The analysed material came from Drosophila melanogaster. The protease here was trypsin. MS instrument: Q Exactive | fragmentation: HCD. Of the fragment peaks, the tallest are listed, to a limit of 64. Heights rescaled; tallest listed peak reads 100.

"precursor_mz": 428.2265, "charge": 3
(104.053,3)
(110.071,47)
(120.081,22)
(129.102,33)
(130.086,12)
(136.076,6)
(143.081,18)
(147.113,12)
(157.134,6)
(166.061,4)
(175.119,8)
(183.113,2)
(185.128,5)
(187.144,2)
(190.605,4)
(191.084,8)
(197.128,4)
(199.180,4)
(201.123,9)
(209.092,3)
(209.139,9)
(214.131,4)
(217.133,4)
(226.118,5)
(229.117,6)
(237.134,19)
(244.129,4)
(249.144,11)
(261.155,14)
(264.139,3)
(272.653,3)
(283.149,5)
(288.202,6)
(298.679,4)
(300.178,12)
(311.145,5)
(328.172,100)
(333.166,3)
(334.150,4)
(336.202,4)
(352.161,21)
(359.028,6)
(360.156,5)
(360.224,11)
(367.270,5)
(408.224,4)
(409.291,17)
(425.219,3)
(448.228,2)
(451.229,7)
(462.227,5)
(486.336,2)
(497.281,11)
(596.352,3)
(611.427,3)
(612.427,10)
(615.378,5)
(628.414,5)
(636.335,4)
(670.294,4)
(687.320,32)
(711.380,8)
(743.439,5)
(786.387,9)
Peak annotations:
147.113,y1 +K
261.155,y2 +N
360.224,y3 +V
497.281,y4 +H
249.144,y4(2+)
596.352,y5 +V
298.679,y5(2+)
711.380,y6 +D
214.131,b2 +RG
328.172,b3 +N
687.320,b6 +PFD
786.387,b7 +V
462.227,b8(2+) +H
129.102,y1-H2O
130.086,y1-NH3
244.129,y2-NH3
311.145,b3-NH3
670.294,b6-NH3
300.178,a3
209.139,int VH-CO
237.134,int VH
336.202,int VHV
352.161,int DVH
360.156,int PFD
451.229,int DVHV
110.071,H immonium
120.081,F immonium
Interpretation: RGNPFDVHVNK
Confidence: 0.99
PTMs: none; Molecular formula: C56H87N19O16; Precursor mass error: -0.1 ppm; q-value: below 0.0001; Observed mass: 1281.658 Da